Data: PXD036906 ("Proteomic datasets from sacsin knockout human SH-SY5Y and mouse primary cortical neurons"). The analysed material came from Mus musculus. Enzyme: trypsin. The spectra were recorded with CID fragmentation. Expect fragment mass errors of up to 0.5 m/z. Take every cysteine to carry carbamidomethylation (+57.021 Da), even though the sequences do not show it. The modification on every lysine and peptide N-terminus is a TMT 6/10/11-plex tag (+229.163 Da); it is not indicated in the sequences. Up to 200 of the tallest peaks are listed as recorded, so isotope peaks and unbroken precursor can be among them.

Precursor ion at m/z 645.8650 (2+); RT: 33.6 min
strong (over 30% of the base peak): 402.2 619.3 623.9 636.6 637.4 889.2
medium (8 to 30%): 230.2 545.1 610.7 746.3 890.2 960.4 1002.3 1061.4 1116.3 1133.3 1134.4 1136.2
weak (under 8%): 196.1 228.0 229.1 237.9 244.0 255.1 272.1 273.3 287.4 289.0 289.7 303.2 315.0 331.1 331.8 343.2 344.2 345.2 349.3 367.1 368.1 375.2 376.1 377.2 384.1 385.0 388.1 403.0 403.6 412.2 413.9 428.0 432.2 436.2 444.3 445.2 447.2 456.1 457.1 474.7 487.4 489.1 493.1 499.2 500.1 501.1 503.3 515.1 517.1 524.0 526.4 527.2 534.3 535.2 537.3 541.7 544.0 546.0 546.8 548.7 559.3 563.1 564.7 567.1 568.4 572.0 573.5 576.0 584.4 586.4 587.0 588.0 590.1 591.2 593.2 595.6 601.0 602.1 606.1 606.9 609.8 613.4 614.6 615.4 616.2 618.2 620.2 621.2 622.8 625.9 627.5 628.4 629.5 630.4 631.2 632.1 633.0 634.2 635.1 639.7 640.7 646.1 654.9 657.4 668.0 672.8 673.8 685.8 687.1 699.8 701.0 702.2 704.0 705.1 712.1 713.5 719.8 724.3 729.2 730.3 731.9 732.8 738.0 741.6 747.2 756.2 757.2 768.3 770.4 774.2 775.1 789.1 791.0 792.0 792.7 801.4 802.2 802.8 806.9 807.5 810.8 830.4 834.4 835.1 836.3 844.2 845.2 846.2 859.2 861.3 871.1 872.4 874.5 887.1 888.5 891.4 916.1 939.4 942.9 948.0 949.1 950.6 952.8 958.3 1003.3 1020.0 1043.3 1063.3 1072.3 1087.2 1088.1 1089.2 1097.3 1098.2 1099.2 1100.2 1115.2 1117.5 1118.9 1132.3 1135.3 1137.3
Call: TTLTQDINR (confidence 0.99)
PTMs: only the fixed ones
Chemical formula: C51[13C]4H96N15[15N]O19
Bond coverage: 7 of 8
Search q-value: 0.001
Organism: Mus musculus
Measured neutral mass: 1289.715 Da
Order not shown by the fragments: T4-Q5
Annotation: 272.1 [y2-17], 289.0 [y2], 303.2 [a1], 331.1 [b1], 384.1 [y3-18], 385.0 [y3-17], 402.2 [y3], 403.0 [y3 M+1], 432.2 [b2], 545.1 [b3], 546.0 [b3 M+1], 618.2 [a4], 636.6 [precursor-18^2], 746.3 [y6], 747.2 [y6 M+1], 757.2 [b5-17], 774.2 [b5], 775.1 [b5 M+1], 889.2 [b6], 890.2 [b6 M+1], 960.4 [y8], 1002.3 [b7], 1003.3 [b7 M+1], 1116.3 [b8], 1117.5 [b8 M+1]